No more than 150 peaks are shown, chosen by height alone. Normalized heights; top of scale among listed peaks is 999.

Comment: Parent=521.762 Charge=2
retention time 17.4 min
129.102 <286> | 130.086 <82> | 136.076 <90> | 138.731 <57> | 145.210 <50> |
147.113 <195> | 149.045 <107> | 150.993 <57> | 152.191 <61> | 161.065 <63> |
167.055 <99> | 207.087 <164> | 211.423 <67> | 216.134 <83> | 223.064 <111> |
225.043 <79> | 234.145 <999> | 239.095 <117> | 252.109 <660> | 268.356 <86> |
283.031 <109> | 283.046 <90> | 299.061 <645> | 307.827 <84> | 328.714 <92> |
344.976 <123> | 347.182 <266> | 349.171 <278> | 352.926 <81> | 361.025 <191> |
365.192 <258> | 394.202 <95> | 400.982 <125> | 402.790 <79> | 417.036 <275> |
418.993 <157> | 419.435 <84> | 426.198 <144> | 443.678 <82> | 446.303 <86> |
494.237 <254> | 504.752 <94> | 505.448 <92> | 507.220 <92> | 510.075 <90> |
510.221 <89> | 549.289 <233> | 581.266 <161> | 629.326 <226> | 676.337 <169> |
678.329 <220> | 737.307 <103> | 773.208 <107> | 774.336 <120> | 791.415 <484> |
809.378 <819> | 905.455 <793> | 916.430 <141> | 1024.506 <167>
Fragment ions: 147.11 -> y1, 234.15 -> y2, 349.17 -> y3, 549.29 -> y5, 678.33 -> y6, 791.42 -> y7, 905.46 -> y8, 252.11 -> b2, 365.19 -> b3, 494.24 -> b4, 581.27 -> b5, 809.38 -> b7, 129.10 -> y1-H2O, 130.09 -> y1-NH3, 216.13 -> y2-H2O, 347.18 -> b3-H2O, 676.34 -> b6-H2O
Top hit: HNIESIDSK (prob. 0.99)
Molecular formula: C43H71N13O17
Monoisotopic mass: 1041.5091 Da
Intensity explained: 55%
Bonds covered: 8 of 8

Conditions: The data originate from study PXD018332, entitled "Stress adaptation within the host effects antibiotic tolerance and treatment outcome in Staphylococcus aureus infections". The sample was obtained from Staphylococcus aureus. Conditions of this sample: extract: insoluble protein fraction, trypsin digest. Peptides were produced with trypsin as the protease. Recorded on Q Exactive.